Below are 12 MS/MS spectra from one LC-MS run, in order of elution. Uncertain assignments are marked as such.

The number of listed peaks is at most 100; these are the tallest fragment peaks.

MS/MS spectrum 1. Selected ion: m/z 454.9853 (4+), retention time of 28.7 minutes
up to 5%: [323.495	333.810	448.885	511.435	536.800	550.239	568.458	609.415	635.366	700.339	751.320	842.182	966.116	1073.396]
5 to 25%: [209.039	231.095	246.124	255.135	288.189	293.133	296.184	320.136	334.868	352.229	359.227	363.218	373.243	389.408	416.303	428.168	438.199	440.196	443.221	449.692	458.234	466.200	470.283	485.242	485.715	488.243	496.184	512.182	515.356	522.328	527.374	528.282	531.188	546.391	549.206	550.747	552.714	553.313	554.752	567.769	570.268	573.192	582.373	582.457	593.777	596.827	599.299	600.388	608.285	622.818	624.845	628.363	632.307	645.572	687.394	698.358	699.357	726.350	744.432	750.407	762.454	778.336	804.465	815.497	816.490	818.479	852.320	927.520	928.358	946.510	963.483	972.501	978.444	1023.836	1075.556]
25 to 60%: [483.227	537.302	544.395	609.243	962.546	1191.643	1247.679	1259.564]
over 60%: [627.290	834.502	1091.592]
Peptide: NRPDSGVEEAW[+31.9898]KIRK (confidence 0.90)
Matched intensity: 30% | Species: Homo sapiens | Neutral mass: 1815.912 Da
Marked peaks: y3 = 416.303; b4-NH3 = 466.200; b4 = 483.227; y4-NH3 = 527.374; y4 = 544.395; b5 = 570.268; b6 = 627.290; a7 = 698.358; b7 = 726.350; y5 = 762.454; y7 = 962.546; y8 = 1091.592; y10 = 1247.679

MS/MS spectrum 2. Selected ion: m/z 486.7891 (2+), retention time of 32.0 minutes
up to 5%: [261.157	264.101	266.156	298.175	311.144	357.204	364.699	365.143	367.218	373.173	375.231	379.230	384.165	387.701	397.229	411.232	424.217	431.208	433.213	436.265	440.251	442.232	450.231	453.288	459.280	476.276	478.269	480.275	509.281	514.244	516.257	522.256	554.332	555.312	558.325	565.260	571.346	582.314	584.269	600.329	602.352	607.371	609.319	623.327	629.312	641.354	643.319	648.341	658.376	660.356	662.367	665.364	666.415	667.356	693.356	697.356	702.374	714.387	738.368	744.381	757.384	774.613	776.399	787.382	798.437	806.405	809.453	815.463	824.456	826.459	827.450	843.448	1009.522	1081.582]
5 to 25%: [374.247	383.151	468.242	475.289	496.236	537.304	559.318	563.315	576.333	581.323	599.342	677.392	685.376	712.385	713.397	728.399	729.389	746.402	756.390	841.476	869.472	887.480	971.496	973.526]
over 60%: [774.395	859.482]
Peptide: IIS[-18.0106]TTTLNK (confidence 0.85) or IIST[-18.0106]TTLNK (confidence 0.05)
Matched intensity: 38% | Species: Homo sapiens | Neutral mass: 971.564 Da
Marked peaks under the best match: y2 = 261.157; y7-H2O 2+ = 364.699; internal S[-18.0106]TTT = 373.173; y3 = 374.247; b4-H2O = 379.230; y4 = 475.289; prec-NH3 2+ = 478.269; b5-H2O = 480.275; y5-H2O = 558.325; y5-NH3 = 559.318; a6 = 571.346; y5 = 576.333; b6-H2O = 581.323; b6 = 599.342; y6-NH3 = 660.356; y6 = 677.392; y7-H2O = 728.399; y7-NH3 = 729.389; y7 = 746.402; b8-NH3 = 809.453; b8 = 826.459; y8-H2O = 841.476; y8 = 859.482

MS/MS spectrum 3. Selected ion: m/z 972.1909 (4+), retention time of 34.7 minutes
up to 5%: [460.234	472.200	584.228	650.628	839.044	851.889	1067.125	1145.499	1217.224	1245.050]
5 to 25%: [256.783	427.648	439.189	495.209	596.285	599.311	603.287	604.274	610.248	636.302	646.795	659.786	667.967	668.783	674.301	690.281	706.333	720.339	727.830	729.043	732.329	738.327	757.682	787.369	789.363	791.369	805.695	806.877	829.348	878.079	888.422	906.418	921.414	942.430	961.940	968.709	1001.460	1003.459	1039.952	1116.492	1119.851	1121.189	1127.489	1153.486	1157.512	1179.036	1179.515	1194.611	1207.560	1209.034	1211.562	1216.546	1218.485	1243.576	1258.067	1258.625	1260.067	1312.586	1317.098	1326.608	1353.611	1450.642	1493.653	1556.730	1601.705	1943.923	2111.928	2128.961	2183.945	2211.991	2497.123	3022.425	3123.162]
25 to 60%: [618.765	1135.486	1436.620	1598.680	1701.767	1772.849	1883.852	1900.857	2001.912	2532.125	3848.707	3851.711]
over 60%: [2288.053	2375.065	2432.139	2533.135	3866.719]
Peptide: EQ[+0.9840]DRAHQTGETVTGSGTQTQAGATQTVEQDSSHQTGR (confidence 0.80) or EQDR[+0.9840]AHQTGETVTGSGTQTQAGATQTVEQDSSHQTGR (confidence 0.05)
Species: Homo sapiens | Neutral mass: 3884.734 Da
Marked peaks under the best match: b5-NH3 = 584.228; b11-H2O 2+ = 618.765; y19 3+ = 667.967; b12-NH3 2+ = 668.783; b13 2+ = 727.830; b6 = 738.327; y14 2+ = 787.369; y26 3+ = 878.079; y18-NH3 2+ = 942.430; y19 2+ = 1001.460; y10-NH3 = 1127.489; b10-H2O = 1135.486; b10 = 1153.486; y23-H2O 2+ = 1179.036; y23-NH3 2+ = 1179.515; b24 2+ = 1207.560; y24 2+ = 1216.546; y11 = 1243.576; y25-H2O 2+ = 1258.067; y12-H2O = 1326.608; b12 = 1353.611; b13-H2O = 1436.620; b14-H2O = 1493.653; b15 = 1598.680; y16 = 1701.767; y17 = 1772.849; y18-NH3 = 1883.852; y18 = 1900.857; y19 = 2001.912; y20-H2O = 2111.928; y22 = 2288.053; y23 = 2375.065; y24 = 2432.139; y25 = 2533.135

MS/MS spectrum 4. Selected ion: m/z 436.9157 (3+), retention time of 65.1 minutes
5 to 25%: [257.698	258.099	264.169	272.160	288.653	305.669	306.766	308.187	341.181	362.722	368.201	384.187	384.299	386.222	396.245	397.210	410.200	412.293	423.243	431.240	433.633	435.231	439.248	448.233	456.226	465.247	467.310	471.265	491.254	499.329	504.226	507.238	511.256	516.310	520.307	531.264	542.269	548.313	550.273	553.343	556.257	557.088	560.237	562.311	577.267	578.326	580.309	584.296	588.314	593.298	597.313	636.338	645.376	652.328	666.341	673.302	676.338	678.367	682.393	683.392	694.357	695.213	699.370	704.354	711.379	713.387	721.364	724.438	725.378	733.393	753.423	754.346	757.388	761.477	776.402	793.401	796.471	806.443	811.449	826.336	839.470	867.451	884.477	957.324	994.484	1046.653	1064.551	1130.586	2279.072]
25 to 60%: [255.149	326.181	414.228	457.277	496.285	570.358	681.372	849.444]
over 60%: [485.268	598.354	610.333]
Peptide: KVADALTNAVAHV (confidence 0.99)
Matched intensity: 43% | Species: Homo sapiens | Neutral mass: 1307.725 Da | Specificity: one end was not made by the enzyme
Marked peaks: y2 = 255.149; y6 2+ = 305.669; y3 = 326.181; b4-NH3 = 397.210; b4 = 414.228; prec-NH3 3+ = 431.240; y9-H2O 2+ = 439.248; a5 = 457.277; b5 = 485.268; y5 = 496.285; a6 = 570.358; y6-NH3 = 593.298; b6 = 598.354; y6 = 610.333; y7-NH3 = 694.357; y7 = 711.379; y8-H2O = 806.443; b9-NH3 = 867.451; b9 = 884.477; y11-NH3 = 1064.551

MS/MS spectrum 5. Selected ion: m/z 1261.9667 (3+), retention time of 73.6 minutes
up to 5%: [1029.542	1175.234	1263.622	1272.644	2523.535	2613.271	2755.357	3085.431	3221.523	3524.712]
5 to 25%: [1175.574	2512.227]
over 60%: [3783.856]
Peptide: IFPPETSASVAATPPPSTASAPAAVNSSASADKPLSNM[+15.9949]K (confidence 0.30)
Neutral mass: 3782.878 Da
Marked peaks: b13 = 1272.644; y26 = 2512.227; y27 = 2613.271; y29 = 2755.357; prec = 3783.856

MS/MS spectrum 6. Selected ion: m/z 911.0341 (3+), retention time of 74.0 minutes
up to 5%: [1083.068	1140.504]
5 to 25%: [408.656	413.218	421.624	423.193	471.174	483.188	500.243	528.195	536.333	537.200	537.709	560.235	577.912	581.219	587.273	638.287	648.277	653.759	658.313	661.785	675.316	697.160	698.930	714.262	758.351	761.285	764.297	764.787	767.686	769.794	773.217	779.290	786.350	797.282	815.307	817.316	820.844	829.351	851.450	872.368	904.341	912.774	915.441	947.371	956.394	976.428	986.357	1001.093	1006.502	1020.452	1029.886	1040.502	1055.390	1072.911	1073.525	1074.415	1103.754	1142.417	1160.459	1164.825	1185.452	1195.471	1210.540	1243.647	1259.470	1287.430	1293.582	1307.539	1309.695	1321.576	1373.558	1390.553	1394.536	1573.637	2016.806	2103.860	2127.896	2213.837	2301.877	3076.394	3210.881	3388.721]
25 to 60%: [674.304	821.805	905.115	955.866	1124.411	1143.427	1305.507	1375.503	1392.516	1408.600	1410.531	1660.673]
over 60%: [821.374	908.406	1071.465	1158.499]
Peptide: RGS[+79.9663]FDATGNSSYSYSYSFSSSSIGH (confidence 0.95)
Matched intensity: 52% | Species: Homo sapiens | Neutral mass: 2730.080 Da
Marked peaks: y4 = 413.218; y5 = 500.243; b4 = 528.195; b10 2+ = 537.200; y6 = 587.273; y7 = 674.304; b6 = 714.262; y14 2+ = 786.350; b7-H2O = 797.282; b7 = 815.307; y15-H2O 2+ = 820.844; y8 = 821.374; b15-H2O 2+ = 821.805; y9 = 908.406; b17 2+ = 955.866; b9 = 986.357; b10-H2O = 1055.390; y10 = 1071.465; b19 2+ = 1072.911; y11-H2O = 1140.504; b11-H2O = 1142.417; b11-NH3 = 1143.427; y11 = 1158.499; b11 = 1160.459; y23 2+ = 1259.470; b12-H2O = 1305.507; y12 = 1321.576; b13-H2O = 1392.516; y13 = 1408.600; b13 = 1410.531; b20-H2O = 2213.837; b21-NH3 = 2301.877

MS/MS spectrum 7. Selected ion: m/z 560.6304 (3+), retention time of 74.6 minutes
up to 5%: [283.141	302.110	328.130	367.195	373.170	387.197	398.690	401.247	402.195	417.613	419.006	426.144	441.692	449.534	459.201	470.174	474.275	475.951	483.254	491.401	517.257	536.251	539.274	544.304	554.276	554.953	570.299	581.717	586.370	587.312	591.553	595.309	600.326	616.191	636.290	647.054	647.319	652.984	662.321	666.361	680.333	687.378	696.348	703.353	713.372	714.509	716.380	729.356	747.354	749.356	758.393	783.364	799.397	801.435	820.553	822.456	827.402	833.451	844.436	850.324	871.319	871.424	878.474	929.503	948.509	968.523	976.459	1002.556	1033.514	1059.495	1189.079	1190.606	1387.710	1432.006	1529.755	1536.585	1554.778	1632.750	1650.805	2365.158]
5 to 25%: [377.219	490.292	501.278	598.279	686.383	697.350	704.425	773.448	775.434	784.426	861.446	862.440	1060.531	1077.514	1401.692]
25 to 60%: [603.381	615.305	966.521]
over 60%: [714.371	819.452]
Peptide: KGTDVNVFN[+0.9840]TILTTR (confidence 0.99)
Matched intensity: 71% | Species: Homo sapiens | Neutral mass: 1678.869 Da
Marked peaks: internal GTDV = 373.170; y3 = 377.219; b4 = 402.195; b5-H2O = 483.254; y4 = 490.292; b10 2+ = 539.274; prec-NH3 3+ = 554.953; a6 = 587.312; b6-NH3 = 598.279; y5 = 603.381; b6 = 615.305; a7 = 686.383; b7-NH3 = 697.350; y6 = 704.425; b7 = 714.371; y7-H2O = 801.435; y7 = 819.452; a8 = 833.451; b8 = 861.446; y8-H2O = 948.509; y8 = 966.521; b9 = 976.459; b10-H2O = 1059.495; b10 = 1077.514; b11 = 1190.606; b13-NH3 = 1387.710

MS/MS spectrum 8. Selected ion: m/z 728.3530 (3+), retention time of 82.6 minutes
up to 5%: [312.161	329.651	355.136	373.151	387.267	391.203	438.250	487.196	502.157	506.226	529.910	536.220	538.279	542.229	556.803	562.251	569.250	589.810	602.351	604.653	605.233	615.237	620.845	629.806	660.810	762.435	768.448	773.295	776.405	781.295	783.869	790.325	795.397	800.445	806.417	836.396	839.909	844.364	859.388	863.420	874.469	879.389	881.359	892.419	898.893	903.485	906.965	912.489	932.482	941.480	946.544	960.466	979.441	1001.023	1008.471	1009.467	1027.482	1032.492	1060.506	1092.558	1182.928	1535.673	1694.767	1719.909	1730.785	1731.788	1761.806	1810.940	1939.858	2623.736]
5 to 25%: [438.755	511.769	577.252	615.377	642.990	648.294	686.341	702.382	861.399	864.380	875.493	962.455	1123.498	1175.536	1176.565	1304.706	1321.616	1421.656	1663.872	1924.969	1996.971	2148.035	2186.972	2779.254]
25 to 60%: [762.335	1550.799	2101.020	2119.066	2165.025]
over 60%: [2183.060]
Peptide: EGADM[+31.9898]LMVKPGM[+15.9949]PYLDIVR (confidence 0.25) or EGADMLM[+31.9898]VKPGM[+15.9949]PYLDIVR (confidence 0.10)
Neutral mass: 2182.037 Da
Marked peaks under the best match: y3 = 387.267; y7 2+ = 438.250; y8 2+ = 511.769; y5 = 615.377; y12 2+ = 702.382; y7 = 875.493; b16 2+ = 898.893; y11 = 1304.706; y15 = 1810.940; y17 = 1996.971

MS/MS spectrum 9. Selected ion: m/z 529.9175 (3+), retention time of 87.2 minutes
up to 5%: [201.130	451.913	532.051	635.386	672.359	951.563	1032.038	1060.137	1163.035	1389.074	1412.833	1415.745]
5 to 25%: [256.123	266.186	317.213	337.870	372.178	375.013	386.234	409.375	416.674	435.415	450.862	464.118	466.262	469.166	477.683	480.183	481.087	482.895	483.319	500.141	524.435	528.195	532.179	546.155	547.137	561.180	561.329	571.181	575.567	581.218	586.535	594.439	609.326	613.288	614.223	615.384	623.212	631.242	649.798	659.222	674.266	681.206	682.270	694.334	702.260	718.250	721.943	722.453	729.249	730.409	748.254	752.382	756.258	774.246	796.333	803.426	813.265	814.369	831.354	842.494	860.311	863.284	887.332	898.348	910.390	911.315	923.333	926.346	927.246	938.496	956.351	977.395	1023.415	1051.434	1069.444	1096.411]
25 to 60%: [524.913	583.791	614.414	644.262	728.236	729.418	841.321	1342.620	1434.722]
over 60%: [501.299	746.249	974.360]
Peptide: LSSGFDDIDLPSAVK with an aluminium ion in place of three protons (+23.958 Da); the site is not settled (confidence 0.40)
Neutral mass: 1586.731 Da
Marked peaks: y3 = 317.213; y4-H2O = 386.234; y5 = 501.299; y11-H2O 2+ = 613.288; b7-H2O = 728.236; y7 = 729.418; b7 = 746.249; b8-H2O = 841.321; y8 = 842.494; b9-H2O = 956.351; b9 = 974.360; b10-H2O = 1069.444

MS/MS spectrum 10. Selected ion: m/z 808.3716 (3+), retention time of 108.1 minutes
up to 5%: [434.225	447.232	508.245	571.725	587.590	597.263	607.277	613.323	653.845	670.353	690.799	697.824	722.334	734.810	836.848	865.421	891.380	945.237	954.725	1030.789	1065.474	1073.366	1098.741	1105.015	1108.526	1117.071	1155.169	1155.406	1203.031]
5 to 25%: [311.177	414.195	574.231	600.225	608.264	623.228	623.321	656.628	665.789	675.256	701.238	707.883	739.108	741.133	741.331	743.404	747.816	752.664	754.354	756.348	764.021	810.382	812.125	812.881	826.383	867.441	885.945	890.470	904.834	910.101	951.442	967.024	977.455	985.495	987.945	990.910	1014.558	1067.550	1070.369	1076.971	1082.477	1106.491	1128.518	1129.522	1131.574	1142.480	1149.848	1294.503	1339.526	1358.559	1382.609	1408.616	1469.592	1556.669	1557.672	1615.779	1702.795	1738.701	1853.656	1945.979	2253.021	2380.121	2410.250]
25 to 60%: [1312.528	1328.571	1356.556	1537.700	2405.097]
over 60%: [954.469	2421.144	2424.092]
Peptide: AVTGYNDPETGNIISLFQAM[+15.9949]NK plus an aluminium ion in place of three protons (+23.958 Da), site not determined (confidence 0.40)
Neutral mass: 2422.093 Da
Marked peaks: b4-H2O = 311.177; y7 2+ = 434.225; y5 = 607.277; y6 = 754.354; y7 = 867.441; y8-CH4SO = 890.470; y8 = 954.469; y9 = 1067.550; a13 = 1328.571; b13-NH3 = 1339.526; b13 = 1356.556; b15 = 1556.669; b15 iso1 = 1557.672; y15 = 1702.795; y20 = 2253.021

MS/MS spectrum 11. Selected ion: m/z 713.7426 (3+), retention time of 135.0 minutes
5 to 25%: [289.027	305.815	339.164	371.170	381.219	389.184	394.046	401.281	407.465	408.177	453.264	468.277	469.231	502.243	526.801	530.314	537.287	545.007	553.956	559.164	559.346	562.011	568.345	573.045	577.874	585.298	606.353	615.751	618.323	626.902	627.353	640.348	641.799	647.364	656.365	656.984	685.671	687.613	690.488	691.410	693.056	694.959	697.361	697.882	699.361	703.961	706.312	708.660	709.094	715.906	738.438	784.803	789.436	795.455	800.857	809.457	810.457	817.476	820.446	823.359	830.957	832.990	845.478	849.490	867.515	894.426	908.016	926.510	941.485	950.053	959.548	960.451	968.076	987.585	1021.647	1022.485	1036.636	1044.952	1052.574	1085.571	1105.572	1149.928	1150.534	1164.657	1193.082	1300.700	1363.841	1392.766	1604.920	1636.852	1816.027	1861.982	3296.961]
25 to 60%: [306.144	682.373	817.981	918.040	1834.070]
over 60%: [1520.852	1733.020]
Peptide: LKPEIKDVIEQLNLVTTW (confidence 0.70)
Neutral mass: 2138.206 Da
Marked peaks: y2 = 306.144; y3-H2O = 389.184; b4 = 468.277; b11 2+ = 647.364; internal PEIKDV = 682.373; b14 2+ = 817.476; b17-NH3 2+ = 959.548; b17 2+ = 968.076; b9 = 1036.636; y9-H2O = 1085.571; b13 = 1520.852; b15 = 1733.020; b16-H2O = 1816.027; b16 = 1834.070

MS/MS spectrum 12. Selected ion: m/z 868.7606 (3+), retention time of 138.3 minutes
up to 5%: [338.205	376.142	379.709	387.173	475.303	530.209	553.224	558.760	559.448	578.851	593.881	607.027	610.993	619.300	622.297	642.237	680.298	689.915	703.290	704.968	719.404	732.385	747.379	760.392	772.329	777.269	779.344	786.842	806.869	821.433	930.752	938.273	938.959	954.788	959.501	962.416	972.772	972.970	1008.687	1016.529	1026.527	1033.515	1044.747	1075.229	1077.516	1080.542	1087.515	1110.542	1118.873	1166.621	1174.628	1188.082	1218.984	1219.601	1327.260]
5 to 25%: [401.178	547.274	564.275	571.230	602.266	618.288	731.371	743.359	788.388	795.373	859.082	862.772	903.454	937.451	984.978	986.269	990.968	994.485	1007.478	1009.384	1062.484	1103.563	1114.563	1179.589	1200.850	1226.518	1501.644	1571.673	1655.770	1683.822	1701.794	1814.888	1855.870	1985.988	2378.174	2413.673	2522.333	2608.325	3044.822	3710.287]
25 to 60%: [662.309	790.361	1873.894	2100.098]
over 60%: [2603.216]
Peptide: NDFQLIGIQDGYLSLLQDSGEVR, carrying an aluminium ion in place of three protons (+23.958 Da) at an undetermined site (confidence 0.90)
Species: Homo sapiens | Neutral mass: 2603.260 Da
Marked peaks: y7-NH3 2+ = 387.173; y5 = 547.274; b5 = 618.288; y6 = 662.309; b6 = 731.371; a7 = 760.392; b7 = 788.388; y7 = 790.361; y8 = 903.454; y17 2+ = 937.451; y18-H2O 2+ = 984.978; y9 = 1016.529; y10 = 1103.563; y20 2+ = 1114.563; y21-NH3 2+ = 1179.589; y21 2+ = 1188.082; b14-NH3 = 1571.673; b15-H2O = 1683.822; b15 = 1701.794; b16 = 1814.888; y17-H2O = 1855.870; y17 = 1873.894

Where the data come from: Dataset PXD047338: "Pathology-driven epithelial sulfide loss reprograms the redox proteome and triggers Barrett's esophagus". Species sampled: Homo sapiens. Recorded for this sample: material: esophageal biopsy. The enzyme used for digestion was trypsin. The instrument was timsTOF Pro 2.